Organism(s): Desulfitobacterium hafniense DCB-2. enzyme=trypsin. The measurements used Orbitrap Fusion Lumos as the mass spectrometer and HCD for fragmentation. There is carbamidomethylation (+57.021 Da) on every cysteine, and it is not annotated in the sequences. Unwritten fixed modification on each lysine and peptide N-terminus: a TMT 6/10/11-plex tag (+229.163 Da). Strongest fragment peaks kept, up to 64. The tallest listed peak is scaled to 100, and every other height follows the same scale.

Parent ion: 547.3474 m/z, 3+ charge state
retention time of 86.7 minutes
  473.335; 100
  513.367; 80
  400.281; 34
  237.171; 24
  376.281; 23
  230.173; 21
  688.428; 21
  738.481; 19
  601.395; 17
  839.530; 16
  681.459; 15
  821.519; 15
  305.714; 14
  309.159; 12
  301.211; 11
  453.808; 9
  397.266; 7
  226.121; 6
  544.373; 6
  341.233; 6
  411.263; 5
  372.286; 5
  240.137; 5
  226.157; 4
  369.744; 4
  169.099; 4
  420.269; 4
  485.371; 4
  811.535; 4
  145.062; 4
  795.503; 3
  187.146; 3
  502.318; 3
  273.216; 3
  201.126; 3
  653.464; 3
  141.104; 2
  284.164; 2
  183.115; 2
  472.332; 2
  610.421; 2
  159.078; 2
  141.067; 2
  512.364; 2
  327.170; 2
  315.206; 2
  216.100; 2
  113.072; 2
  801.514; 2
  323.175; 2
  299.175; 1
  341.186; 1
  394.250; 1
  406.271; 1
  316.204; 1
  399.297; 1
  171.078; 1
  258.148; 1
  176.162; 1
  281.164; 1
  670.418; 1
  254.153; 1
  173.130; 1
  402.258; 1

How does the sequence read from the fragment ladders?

The precursor ion (m/z 547.3474, charge 3+) has a neutral mass of 1639.020 Da.

y-ion ladder, read starting at the C-terminus, from H2O plus a proton (19.018):
y1 376.281: +357.263 = K(+229.16)
y2 473.335: +97.054 = P
y3 544.373: +71.038 = A
y4 601.395: +57.022 = G
y5 688.428: +87.033 = S
y6 801.514: +113.086 = L/I
Last y -> MH+ (whole peptide): 838.51 = an unassigned stretch

In the b series, reading runs from the N-terminus and begins at a proton (1.007):
b1 301.211: +300.204 = A with the terminal +229.16
b2 400.281: +99.070 = V
b3 513.367: +113.086 = L/I
b4 610.421: +97.054 = P
b5 681.459: +71.038 = A
b6 738.481: +57.022 = G
b7 839.530: +101.049 = T

The peptide that matches is AVLPAGTLSGAPK, with a calculated mass of 1639.007 Da. Telling L from I takes more than these masses.

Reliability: very high
Annotation: 473.335 [y2]; 513.367 [b3]; 400.281 [b2]; 237.171 [y2 2+]; 376.281 [y1]; 230.173 [tag ion]; 688.428 [y5]; 738.481 [b6]; 601.395 [y4]; 839.530 [b7]; 681.459 [b5]; 821.519 [b7-H2O]; 301.211 [b1]; 226.121 [int. PAG]; 544.373 [y3]; 372.286 [a2]; 240.137 [int. LSG-H2O]; 169.099 [int. PA]; 485.371 [a3]; 811.535 [a7]; 145.062 [int. SG]; 273.216 [a1]; 201.126 [int. LS]; 653.464 [a5]; 141.104 [int. PA-CO]; 183.115 [int. LS-H2O]; 610.421 [b4]; 159.078 [int. GT]; 141.067 [int. GT-H2O]; 327.170 [int. PAGT]; 216.100 [int. SGA]; 801.514 [y6]; 258.148 [int. LSG]; 670.418 [y12 2+]; 173.130 [int. LS-CO]